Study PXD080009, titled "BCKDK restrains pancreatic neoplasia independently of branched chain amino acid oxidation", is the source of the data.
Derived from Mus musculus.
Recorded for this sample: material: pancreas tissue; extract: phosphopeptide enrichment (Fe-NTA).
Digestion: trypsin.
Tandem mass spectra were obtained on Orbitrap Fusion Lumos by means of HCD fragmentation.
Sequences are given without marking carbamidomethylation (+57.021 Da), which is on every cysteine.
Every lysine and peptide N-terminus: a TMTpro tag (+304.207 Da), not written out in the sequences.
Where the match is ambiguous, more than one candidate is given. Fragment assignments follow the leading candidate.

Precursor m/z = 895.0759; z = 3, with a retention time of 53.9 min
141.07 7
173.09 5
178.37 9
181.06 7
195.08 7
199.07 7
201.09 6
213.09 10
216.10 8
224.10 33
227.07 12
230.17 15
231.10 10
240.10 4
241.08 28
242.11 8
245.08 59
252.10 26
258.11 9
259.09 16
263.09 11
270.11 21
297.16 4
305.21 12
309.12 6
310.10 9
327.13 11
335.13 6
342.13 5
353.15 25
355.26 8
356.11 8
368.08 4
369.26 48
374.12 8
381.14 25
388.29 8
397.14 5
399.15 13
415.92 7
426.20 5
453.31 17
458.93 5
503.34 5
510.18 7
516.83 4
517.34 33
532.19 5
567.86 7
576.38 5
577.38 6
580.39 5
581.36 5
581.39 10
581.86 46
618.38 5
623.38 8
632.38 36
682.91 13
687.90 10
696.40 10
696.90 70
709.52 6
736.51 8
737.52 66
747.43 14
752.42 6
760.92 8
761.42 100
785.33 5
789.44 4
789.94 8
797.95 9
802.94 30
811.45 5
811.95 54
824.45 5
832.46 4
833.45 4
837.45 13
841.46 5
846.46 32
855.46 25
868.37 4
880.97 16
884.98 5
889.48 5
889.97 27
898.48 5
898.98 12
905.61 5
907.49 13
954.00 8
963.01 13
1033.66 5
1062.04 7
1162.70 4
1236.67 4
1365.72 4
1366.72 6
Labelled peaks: AE-CO internal at 173.09 | AE internal at 201.09 | ET-H2O internal at 213.09 | SQ internal at 216.10 | ET internal at 231.10 | QE-H2O internal at 240.10 | EE-H2O internal at 241.08 | y2-H2O at 245.08 | QE internal at 258.11 | EE internal at 259.09 | y2 at 263.09 | PAQ internal at 297.16 | tag ion at 305.21 | ES[+79.9663]A internal at 368.08 | b1²⁺ at 369.26 | y3-H2O at 374.12 | PAQE internal at 426.20 | b3²⁺ at 453.31 | b4²⁺ at 517.34 | y5-H3PO4 at 532.19 | b5²⁺ at 581.86 | b6-H2O²⁺ at 623.38 | b6²⁺ at 632.38 | b7-H2O²⁺ at 687.90 | b7²⁺ at 696.90 | a1 at 709.52 | b1 at 737.52 | b8-H2O²⁺ at 752.42 | b8²⁺ at 761.42 | b9-H2O²⁺ at 802.94 | b9²⁺ at 811.95 | b10-H2O²⁺ at 846.46 | b10²⁺ at 855.46 | b11-H2O²⁺ at 889.97 | b11²⁺ at 898.98 | b3 at 905.61 | b12-H2O²⁺ at 954.00 | b12²⁺ at 963.01 | b4 at 1033.66 | b14-H3PO4²⁺ at 1062.04 | b5 at 1162.70
What it could be:
  KPAQETEETSSQES[+79.9663]AEED (65%)
  KPAQETEETSS[+79.9663]QESAEED (15%)
  KPAQETEETS[+79.9663]SQESAEED (10%)
  KPAQETEET[+79.9663]SSQESAEED (10%)
The doubt is over which residue is modified.
Observed mass: 2682.206 Da